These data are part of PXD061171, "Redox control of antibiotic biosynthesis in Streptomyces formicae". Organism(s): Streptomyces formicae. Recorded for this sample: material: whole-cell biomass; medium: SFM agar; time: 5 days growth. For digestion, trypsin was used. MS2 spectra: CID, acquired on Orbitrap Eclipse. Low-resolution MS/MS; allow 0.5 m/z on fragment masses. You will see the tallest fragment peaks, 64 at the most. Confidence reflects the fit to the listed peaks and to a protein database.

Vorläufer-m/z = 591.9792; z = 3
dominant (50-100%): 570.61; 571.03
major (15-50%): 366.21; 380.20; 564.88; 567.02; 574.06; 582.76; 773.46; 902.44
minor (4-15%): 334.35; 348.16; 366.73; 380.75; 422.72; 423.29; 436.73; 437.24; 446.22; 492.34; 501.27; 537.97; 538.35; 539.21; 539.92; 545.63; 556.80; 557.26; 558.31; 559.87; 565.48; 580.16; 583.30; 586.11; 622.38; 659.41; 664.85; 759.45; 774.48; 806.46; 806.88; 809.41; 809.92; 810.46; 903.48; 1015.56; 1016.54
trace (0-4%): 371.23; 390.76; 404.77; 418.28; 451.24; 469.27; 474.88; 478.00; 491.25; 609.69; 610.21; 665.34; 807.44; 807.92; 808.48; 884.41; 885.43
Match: [TMTpro]-LM[Oxidation]GHIENGRPSVSG, probability 0.99
Elemental formula: C68[13C]7H125N21[15N]2O24S
Monoisotopic mass: 1772.9164 Da
Error: -0.4 ppm
Matched intensity: 35%
Backbone bonds with an ion: 10 of 13
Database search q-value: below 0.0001
Matched peaks: y5+ at 446.22; y7+ +GR at 659.41; y8+ +N at 773.46; y9+ +E at 902.44; y10+ +I at 1015.56; b1+ +[TMTpro]-L at 418.28; b2+ +M[Oxidation] at 565.48; b3+ +G at 622.38; b4+ +H at 759.45; b4++ at 380.20; b5++ +I at 436.73; b6++ +E at 501.27; b9++ +NGR at 664.85; b12++ +PSV at 806.46; b12+++ at 537.97; b13+++ +S at 567.02; y9-H2O+ at 884.41; p-H2O+++ at 586.11; y8+ M+1 at 774.48; y9+ M+1 at 903.48; y10+ M+1 at 1016.54